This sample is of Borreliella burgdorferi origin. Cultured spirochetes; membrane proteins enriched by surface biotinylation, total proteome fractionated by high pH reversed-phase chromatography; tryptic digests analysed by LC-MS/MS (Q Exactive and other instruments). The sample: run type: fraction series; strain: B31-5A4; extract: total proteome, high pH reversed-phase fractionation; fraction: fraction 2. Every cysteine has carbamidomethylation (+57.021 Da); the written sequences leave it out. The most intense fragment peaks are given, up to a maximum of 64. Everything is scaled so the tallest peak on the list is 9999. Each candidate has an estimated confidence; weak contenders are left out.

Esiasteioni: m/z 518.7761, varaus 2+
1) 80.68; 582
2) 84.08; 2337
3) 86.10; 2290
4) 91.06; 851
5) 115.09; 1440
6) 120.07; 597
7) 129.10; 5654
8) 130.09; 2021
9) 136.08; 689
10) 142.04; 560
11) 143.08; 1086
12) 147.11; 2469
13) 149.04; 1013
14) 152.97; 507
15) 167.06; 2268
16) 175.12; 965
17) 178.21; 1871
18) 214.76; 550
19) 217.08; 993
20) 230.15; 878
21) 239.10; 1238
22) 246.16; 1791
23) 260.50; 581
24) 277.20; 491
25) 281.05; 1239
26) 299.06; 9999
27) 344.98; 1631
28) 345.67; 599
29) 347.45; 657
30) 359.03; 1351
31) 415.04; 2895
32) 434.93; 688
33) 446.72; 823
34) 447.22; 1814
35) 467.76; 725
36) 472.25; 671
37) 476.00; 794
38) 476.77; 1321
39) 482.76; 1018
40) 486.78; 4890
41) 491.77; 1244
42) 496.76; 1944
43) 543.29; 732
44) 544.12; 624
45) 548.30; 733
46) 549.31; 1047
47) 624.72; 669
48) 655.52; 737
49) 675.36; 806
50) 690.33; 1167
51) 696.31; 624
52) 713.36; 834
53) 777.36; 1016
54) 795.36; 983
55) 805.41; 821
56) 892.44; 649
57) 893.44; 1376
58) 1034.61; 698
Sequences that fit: not identified